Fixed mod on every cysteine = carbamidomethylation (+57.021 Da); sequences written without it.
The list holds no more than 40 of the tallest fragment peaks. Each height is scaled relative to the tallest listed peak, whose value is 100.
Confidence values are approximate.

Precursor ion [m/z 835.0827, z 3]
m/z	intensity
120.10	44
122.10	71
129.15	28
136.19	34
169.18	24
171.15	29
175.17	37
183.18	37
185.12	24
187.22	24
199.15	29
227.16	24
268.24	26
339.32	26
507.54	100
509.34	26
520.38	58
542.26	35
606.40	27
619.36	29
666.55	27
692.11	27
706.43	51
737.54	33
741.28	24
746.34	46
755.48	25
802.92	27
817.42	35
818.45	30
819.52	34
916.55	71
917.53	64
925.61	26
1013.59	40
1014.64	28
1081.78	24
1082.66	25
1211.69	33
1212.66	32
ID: IGPLQSTLDVGLES[Phospho]PPLSVSEER
Certainty: 0.98
PTMs: phosphorylation on S14; Molecular formula: C105H176N27O41P; Calculated mass: 2502.2255 Da; Explained intensity: 55%; Backbone bonds with an ion: 12 of 22; From protein: Ubiquitin-protein ligase E3C (UBE3C, Q15386); Residues: 659-681; Species: Homo sapiens
Explained peaks: y9^2 = 507.54 | y8 = 916.55 | y4 = 520.38 | y6 = 706.43 | b14^2 = 746.34 | y9 = 1013.59 | y1 = 175.17 | y7 = 819.52 | y11-H3PO4 = 1211.69 | y11-H3PO4 iso1 = 1212.66 | b2 = 171.15 | y5 = 619.36 | y9 iso1 = 1014.64 | prec-H3PO4^3 = 802.92 | y11-H3PO4^2 = 606.40 | b5 = 509.34 | b3 = 268.24 | b9 = 925.61 | y10-H3PO4 = 1082.66 | y14-H3PO4^2 = 741.28 | b11 = 1081.78

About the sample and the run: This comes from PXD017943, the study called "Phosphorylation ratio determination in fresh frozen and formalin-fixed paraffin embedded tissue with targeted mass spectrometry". The sample was obtained from Homo sapiens. Conditions of this sample: material: formalin-fixed paraffin-embedded brain tissue; clinical group: normal brain. Tandem mass spectra were obtained on Orbitrap Fusion Lumos. Fragment tolerance: 0.5 m/z.